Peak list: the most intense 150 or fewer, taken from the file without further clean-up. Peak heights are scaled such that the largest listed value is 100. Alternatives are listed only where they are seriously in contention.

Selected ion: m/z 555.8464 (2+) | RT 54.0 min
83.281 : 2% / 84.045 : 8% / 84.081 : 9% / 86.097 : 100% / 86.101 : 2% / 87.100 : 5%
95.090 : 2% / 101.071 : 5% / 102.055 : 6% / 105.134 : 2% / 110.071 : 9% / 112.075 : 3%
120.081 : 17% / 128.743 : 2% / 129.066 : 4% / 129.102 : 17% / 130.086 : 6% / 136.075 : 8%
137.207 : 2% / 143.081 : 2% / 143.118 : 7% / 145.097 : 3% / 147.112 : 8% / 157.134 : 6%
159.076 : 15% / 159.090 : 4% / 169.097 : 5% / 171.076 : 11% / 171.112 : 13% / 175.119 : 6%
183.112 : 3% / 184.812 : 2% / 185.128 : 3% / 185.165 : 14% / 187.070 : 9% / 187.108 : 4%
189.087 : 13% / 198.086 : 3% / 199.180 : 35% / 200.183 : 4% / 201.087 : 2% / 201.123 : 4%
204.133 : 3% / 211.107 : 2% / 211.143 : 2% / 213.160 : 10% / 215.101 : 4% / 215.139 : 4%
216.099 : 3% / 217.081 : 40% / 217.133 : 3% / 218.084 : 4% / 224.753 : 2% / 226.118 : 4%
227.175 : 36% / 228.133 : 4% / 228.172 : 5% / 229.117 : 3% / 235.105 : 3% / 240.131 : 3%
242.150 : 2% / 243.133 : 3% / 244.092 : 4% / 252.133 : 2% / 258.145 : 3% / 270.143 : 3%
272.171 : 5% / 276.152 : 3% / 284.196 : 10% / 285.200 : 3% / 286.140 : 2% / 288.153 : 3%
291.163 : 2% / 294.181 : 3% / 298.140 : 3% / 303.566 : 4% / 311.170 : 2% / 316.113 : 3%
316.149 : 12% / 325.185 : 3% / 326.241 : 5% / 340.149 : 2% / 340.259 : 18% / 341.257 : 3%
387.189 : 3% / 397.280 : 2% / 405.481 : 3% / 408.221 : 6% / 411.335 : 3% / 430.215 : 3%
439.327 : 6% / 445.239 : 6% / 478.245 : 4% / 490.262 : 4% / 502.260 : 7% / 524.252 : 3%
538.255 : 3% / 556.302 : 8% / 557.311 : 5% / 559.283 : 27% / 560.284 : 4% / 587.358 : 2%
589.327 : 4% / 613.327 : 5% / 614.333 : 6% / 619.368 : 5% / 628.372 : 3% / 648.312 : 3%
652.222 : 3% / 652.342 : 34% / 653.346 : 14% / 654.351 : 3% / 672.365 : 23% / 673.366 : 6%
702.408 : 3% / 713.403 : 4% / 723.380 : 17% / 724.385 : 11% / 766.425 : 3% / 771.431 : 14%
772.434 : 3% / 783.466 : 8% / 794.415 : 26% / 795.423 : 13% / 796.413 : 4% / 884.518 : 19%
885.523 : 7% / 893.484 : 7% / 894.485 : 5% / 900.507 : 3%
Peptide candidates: {"IILVIGGPGSGK": 0.99}
Molecular formula: C51H91N13O14
Calculated mass: 1109.6808 Da
Mass error: -2.3 ppm
Share of listed intensity explained: 39%
Bonds covered: 9 of 11
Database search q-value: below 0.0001
Source protein: Adenylate kinase isoenzyme 5 (Ak5, A4IFD0)
Residues: 134-145
Measured neutral mass: 1109.678 Da
Residues whose order the peaks leave open: P8-G9
Ion assignments:
84.081 → K-NH3 immonium
86.097 → L/I immonium
87.100 → L/I immonium M+1
129.102 → y1-H2O
130.086 → y1-NH3
147.112 → y1
187.108 → y2-NH3
199.180 → a2
200.183 → a2 M+1
204.133 → y2
227.175 → b2
228.133 → internal IGG
291.163 → y3
325.185 → internal IGGP
326.241 → internal ILV
340.259 → b3
411.335 → a4
439.327 → b4
445.239 → y5
502.260 → y6
559.283 → y7
560.284 → y7 M+1
672.365 → y8
673.366 → y8 M+1
771.431 → y9
772.434 → y9 M+1
884.518 → y10
885.523 → y10 M+1
Likely co-fragmented peptide: TDVAAPFGGFK, 2+, precursor 555.28. Ions: b2 217.081, y2 294.181, b3 316.149, b4 387.189, y4 408.221, y6 652.342, y7 723.380, y8 794.415, y9 893.484

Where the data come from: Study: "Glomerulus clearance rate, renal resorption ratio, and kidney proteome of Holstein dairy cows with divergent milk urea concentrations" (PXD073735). The sample is from Bos taurus. Sample conditions: strain: German Holstein; material: kidney cortex and medulla; medium: total mixed ration, 15% crude protein. The digest was prepared with trypsin. The instrument in this experiment was Q Exactive HF.